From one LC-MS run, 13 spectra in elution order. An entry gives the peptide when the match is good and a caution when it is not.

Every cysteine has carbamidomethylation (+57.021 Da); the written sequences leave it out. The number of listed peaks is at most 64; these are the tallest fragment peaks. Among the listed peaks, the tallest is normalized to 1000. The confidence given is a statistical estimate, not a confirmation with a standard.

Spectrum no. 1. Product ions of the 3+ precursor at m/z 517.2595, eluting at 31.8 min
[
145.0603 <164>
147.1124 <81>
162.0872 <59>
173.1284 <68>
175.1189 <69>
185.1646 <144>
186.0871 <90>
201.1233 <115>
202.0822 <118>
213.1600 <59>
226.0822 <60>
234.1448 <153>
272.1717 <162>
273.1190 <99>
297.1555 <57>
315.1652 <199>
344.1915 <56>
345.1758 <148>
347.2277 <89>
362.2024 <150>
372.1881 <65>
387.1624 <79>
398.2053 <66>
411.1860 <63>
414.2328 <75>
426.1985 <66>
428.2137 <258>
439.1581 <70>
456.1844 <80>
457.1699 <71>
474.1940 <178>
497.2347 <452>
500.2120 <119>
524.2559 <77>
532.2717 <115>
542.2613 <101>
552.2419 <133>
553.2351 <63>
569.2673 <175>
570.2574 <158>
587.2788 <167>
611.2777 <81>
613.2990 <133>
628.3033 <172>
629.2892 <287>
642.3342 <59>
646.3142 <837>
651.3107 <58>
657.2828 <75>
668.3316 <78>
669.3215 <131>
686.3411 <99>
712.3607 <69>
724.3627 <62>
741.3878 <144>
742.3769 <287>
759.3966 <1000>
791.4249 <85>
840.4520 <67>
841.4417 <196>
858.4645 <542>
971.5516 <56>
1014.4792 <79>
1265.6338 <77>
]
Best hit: unidentified

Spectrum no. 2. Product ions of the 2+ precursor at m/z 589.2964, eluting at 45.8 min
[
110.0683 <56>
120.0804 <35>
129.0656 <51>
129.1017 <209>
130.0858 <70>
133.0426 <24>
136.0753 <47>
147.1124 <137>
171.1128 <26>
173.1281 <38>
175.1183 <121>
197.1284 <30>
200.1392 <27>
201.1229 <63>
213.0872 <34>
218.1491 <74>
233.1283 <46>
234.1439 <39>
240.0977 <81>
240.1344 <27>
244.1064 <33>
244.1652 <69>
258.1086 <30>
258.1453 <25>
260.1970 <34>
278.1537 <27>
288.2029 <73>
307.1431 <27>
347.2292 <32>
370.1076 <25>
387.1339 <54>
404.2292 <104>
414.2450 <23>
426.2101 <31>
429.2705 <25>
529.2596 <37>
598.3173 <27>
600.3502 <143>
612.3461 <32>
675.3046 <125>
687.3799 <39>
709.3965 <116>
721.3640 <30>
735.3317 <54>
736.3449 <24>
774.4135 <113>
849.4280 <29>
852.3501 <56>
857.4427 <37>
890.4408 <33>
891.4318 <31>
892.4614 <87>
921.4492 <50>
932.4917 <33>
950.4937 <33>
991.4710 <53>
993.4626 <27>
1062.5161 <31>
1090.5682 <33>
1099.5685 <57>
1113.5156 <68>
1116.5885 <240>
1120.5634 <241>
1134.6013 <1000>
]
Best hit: not identified
A peptide near this m/z would explain some peaks: EQM[Oxidation]SSPVWAK/2 at m/z 589.78, with 147.1124 -> y(1); 218.1491 -> y(2); 258.1086 -> b(2); 404.2292 -> y(3); 600.3502 -> y(5); 687.3799 -> y(6); 774.4135 -> y(7); 921.4492 -> y(8)

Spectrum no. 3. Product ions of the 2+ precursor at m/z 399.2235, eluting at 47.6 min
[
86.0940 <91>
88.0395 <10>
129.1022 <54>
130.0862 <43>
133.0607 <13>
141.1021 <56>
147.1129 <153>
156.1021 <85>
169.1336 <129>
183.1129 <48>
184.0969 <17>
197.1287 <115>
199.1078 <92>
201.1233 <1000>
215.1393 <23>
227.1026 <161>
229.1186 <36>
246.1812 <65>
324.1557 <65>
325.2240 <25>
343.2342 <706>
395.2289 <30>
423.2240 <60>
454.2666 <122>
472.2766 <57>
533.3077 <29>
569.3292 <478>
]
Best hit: DIPEPVK
Confidence: probable, 95%
Competing matches: none
Mods: none
Chemical formula: C36H60N8O12
Protein match: Amine oxidase domain-containing protein (g.27989, A0A1B6H337)
Peak labels: 88.0395 -> a(1); 129.1022 -> y(1)-H2O; 130.0862 -> y(1)-NH3; 147.1129 -> y(1); 169.1336 -> internal-PV-CO; 197.1287 -> internal-PV; 199.1078 -> internal-PE-CO; 201.1233 -> a(2); 227.1026 -> internal-PE; 229.1186 -> b(2); 246.1812 -> y(2); 324.1557 -> internal-PEP; 325.2240 -> y(3)-H2O; 343.2342 -> y(3); 423.2240 -> internal-PEPV; 454.2666 -> y(4)-H2O; 472.2766 -> y(4); 569.3292 -> y(5)

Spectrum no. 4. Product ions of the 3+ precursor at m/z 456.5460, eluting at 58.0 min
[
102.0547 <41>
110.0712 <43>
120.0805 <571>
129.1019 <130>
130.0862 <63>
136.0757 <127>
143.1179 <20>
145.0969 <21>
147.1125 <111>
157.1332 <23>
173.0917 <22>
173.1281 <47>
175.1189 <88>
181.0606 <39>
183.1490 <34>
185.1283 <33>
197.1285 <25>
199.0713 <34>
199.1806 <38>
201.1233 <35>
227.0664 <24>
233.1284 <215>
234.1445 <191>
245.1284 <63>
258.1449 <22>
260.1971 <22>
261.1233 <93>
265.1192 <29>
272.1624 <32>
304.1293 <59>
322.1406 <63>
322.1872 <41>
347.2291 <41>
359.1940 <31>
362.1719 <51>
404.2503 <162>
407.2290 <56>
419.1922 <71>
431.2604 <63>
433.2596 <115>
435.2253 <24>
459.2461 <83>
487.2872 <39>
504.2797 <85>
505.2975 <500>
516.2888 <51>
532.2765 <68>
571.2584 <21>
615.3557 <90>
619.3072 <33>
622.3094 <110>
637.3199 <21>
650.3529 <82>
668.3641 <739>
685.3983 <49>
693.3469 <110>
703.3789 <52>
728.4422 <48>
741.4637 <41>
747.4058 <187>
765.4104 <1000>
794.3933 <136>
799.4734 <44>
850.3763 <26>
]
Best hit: EDESLTAYHFR
Confidence: probable, 90%
Competing matches: none
Mods: none
Chemical formula: C60H86N16O21
Peak labels: 102.0547 -> a(1); 110.0712 -> imm. H; 120.0805 -> imm. F; 136.0757 -> imm. Y; 175.1189 -> y(1); 227.0664 -> b(2)-H2O; 322.1872 -> y(2); 459.2461 -> y(3); 622.3094 -> y(4); 693.3469 -> y(5); 794.3933 -> y(6)
Likely also present: FPYTGLSK/2 at m/z 456.75, with 147.1125 -> y(1); 234.1445 -> y(2); 245.1284 -> b(2); 347.2291 -> y(3); 404.2503 -> y(4); 505.2975 -> y(5); 668.3641 -> y(6); 765.4104 -> y(7)

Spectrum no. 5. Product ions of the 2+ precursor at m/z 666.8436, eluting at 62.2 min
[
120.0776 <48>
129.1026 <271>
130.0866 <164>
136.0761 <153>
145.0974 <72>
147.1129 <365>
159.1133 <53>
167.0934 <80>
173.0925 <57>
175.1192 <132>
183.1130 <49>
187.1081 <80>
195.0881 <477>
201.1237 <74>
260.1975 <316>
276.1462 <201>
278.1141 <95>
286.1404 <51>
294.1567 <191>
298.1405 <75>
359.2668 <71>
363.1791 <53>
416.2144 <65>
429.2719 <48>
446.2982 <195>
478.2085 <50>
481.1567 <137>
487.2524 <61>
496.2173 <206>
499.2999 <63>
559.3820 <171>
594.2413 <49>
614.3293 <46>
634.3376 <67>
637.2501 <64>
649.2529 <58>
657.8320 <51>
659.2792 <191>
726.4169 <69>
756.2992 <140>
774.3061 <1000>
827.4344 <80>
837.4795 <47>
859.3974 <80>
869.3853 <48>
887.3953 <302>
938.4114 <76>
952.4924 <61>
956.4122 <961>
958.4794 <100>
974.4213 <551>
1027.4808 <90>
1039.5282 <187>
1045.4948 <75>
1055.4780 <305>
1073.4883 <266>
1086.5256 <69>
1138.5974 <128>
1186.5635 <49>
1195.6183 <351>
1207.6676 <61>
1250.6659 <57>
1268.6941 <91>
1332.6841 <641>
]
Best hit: unassigned

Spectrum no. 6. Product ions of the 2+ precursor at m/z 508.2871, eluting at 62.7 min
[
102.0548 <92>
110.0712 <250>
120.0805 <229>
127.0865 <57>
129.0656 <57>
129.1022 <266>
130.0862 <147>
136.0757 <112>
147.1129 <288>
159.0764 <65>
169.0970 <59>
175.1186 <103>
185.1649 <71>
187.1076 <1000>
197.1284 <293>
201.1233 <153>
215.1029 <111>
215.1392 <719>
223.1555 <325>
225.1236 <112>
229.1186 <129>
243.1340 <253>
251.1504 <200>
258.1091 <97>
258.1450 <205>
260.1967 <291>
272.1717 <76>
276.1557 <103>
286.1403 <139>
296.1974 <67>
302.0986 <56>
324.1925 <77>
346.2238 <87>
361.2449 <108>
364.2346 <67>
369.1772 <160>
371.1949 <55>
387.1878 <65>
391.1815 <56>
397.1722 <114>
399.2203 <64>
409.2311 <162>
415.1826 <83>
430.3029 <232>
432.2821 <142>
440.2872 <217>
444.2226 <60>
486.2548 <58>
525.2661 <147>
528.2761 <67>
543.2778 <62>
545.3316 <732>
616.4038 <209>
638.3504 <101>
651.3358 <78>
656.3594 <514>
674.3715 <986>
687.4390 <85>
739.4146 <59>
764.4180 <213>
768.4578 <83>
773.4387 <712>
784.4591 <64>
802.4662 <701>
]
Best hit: EGDIIDLIK
Confidence: likely, 80%
Competing matches: LIDEDIGLK, unlikely, 15%
Another sequence also explains some of the peaks.
Peak labels (best match): 102.0548 -> a(1); 129.1022 -> y(1)-H2O; 130.0862 -> y(1)-NH3; 147.1129 -> y(1); 159.0764 -> a(2); 260.1967 -> y(2); 302.0986 -> b(3); 387.1878 -> a(4); 397.1722 -> b(4)-H2O; 415.1826 -> b(4)

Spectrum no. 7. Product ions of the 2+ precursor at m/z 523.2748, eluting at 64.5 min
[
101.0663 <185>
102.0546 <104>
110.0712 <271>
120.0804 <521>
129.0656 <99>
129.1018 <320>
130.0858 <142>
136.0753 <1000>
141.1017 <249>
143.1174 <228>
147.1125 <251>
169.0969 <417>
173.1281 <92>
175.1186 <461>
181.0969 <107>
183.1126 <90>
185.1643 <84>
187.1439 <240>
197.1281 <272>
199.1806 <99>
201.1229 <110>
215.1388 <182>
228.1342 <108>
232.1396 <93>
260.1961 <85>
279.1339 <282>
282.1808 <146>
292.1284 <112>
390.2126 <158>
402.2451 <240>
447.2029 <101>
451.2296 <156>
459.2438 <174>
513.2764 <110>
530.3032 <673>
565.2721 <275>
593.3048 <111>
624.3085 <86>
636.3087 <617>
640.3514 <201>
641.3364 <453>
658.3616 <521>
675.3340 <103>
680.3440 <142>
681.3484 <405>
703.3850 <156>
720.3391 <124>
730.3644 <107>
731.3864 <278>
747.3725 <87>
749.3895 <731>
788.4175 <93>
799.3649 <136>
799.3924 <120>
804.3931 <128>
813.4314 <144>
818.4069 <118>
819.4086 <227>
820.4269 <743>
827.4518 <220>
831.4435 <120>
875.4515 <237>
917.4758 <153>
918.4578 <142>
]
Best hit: [Gln->pyro-Glu]-QLYQQNIR
Confidence: likely, 80%
Competing matches: none
Peak labels: 136.0753 -> imm. Y; 175.1186 -> y(1); 197.1281 -> a(2); 402.2451 -> y(3); 459.2438 -> y(7)-NH3^2; 513.2764 -> y(4)-NH3; 530.3032 -> y(4); 641.3364 -> y(5)-NH3; 658.3616 -> y(5); 804.3931 -> y(6)-NH3; 917.4758 -> y(7)-NH3

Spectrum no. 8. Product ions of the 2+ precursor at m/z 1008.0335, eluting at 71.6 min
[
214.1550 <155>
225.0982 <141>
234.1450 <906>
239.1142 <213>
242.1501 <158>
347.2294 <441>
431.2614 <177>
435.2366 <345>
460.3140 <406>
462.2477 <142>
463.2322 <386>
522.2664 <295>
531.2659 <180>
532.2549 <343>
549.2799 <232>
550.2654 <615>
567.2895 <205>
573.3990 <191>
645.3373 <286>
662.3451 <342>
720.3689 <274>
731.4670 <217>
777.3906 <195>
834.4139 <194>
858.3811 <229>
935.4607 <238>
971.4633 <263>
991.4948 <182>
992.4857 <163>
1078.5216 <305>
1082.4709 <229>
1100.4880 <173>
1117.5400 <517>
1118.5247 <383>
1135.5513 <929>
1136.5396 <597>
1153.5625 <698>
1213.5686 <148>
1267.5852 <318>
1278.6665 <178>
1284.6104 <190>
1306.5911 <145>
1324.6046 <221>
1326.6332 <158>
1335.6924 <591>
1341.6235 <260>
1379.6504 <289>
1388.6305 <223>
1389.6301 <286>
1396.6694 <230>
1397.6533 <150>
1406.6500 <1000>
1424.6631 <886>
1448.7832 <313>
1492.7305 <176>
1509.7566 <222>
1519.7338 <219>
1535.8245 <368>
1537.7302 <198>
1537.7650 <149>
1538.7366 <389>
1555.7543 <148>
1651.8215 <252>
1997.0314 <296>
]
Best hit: unassigned

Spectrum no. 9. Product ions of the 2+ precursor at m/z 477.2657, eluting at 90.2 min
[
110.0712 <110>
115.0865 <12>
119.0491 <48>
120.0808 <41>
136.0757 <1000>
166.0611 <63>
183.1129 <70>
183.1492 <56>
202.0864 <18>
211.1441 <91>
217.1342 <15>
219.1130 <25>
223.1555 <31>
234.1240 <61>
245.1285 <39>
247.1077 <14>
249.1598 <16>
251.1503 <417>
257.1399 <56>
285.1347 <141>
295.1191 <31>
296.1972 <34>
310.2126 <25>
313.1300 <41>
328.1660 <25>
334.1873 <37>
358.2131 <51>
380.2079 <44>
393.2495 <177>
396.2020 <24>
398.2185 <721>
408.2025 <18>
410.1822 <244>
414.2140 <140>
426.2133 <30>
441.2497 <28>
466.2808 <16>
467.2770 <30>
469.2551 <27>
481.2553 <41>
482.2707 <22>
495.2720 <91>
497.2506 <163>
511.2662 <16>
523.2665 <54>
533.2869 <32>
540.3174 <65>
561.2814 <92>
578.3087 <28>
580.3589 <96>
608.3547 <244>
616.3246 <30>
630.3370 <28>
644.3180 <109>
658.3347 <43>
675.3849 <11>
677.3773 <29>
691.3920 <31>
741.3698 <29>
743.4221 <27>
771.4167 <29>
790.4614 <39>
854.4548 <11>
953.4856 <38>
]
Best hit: unidentified

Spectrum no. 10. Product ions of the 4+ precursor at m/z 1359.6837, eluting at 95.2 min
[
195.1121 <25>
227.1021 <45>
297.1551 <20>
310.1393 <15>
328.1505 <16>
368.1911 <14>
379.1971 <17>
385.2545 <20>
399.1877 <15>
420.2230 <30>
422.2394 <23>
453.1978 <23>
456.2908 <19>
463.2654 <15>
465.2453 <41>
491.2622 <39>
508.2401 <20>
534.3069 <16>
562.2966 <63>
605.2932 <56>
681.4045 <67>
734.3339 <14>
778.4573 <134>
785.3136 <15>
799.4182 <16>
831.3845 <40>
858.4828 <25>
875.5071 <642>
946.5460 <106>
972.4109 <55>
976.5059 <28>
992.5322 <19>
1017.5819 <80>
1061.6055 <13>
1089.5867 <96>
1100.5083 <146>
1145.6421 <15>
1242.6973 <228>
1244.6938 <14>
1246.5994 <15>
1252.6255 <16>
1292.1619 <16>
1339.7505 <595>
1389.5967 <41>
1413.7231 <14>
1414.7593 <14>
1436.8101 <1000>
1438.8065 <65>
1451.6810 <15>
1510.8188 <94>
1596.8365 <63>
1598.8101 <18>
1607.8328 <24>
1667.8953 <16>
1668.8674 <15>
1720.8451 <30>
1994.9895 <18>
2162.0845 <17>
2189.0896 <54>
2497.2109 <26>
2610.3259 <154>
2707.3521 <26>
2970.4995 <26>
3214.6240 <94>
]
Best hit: no reliable match

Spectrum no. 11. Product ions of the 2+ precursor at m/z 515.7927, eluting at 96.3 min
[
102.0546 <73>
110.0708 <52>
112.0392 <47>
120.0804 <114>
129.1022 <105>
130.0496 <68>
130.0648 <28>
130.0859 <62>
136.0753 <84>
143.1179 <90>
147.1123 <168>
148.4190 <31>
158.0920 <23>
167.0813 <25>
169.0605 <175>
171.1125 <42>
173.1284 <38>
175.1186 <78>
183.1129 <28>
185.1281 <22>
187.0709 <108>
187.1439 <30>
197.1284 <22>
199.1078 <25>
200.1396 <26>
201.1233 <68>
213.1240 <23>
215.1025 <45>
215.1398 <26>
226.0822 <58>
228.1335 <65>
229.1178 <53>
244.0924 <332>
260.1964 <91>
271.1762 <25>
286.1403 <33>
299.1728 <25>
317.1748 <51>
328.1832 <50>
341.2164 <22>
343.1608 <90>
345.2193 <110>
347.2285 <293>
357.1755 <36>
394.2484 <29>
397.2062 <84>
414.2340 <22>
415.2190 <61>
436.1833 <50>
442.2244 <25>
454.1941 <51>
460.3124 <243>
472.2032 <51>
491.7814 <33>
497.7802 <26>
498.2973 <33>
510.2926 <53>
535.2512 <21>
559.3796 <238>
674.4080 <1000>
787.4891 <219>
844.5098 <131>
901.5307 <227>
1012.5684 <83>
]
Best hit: ENVLLDSIK
Confidence: probable, 85%
Competing matches: none
Mods: none
Chemical formula: C45H79N11O16
Protein match: Uncharacterized protein (g.49552, A0A1B6ERB0)
Peak labels: 102.0546 -> a(1); 129.1022 -> y(1)-H2O; 130.0859 -> y(1)-NH3; 147.1123 -> y(1); 226.0822 -> b(2)-H2O; 244.0924 -> b(2); 260.1964 -> y(2); 343.1608 -> b(3); 347.2285 -> y(3); 394.2484 -> y(7)^2; 787.4891 -> y(7); 901.5307 -> y(8)

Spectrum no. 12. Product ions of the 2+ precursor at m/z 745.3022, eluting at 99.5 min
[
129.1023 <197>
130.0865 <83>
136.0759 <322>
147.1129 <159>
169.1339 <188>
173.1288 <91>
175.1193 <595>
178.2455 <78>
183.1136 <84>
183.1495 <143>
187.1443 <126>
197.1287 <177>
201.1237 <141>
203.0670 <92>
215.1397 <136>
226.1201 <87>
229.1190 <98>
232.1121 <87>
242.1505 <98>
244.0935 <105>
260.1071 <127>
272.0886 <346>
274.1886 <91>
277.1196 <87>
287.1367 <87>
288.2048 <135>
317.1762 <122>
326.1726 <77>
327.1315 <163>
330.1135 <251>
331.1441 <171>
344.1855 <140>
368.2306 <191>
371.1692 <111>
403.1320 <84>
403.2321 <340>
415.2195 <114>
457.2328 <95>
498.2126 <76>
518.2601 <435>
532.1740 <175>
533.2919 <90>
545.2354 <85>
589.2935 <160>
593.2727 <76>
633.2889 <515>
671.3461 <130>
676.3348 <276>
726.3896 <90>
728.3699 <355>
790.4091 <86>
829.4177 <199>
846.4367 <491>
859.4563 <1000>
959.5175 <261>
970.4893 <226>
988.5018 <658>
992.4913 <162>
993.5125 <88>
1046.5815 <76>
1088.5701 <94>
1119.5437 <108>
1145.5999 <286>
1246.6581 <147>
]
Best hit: none found

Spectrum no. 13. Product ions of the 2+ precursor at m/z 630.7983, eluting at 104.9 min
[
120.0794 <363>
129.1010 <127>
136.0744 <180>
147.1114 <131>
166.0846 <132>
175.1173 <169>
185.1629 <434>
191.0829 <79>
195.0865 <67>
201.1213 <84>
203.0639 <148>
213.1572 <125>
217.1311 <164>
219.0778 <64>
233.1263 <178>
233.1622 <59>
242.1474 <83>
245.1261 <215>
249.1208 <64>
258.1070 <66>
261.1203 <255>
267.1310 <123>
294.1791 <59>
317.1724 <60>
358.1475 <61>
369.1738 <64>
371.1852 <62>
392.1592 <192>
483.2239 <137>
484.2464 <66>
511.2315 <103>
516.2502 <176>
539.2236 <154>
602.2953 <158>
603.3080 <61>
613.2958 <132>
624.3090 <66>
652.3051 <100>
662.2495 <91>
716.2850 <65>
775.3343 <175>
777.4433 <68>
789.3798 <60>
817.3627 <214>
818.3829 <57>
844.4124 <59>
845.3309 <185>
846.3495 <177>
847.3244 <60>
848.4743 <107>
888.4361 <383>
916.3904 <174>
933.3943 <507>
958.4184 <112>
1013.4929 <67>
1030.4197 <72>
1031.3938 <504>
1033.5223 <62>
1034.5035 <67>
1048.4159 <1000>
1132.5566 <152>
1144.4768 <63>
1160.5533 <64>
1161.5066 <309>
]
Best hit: unassigned

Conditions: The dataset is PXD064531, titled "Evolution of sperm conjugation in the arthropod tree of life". Recorded for this sample: organism: Cuerna striata; material: spermatostyles (pooled from several males); extract: SDS-PAGE gel slice, in-gel tryptic digest; fraction: gel slice 2. Proteins were cut into peptides with trypsin. Recorded on Orbitrap Fusion Lumos.